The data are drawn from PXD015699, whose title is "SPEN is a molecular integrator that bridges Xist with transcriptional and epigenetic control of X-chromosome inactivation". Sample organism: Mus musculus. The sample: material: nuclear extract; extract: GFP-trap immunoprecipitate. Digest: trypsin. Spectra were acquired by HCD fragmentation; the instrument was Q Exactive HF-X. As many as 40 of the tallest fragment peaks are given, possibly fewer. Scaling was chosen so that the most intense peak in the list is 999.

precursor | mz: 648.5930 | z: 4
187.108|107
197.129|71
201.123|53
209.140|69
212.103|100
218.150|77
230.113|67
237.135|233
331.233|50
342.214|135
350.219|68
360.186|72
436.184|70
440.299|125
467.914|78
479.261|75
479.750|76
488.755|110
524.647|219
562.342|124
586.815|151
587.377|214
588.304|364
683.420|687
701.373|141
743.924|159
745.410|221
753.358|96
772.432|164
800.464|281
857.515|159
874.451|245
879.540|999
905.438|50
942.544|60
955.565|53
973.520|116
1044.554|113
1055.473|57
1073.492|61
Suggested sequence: HVMTLHVSALTQTQAVEGEIDLAK [strong, 90%]
Modifications: none
Backbone bonds with an ion: 10 of 23
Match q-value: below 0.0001
Protein match: DNA replication licensing factor MCM5 (Mcm5, P49718)
Organism: Mus musculus
Order taken from the database: H1-V2, M3-H6, V7-A9, L10-T13, G18-D21, A23-K24
Fragment annotation: 201.123 (y2-NH3); 209.140 (a2); 218.150 (y2); 237.135 (b2); 331.233 (y3); 350.219 (internal-LHV); 360.186 (b6^2+); 479.750 (b9-H2O^2+); 488.755 (b9^2+); 586.815 (y11^2+); 745.410 (y7); 874.451 (y8); 973.520 (y9); 1044.554 (y10)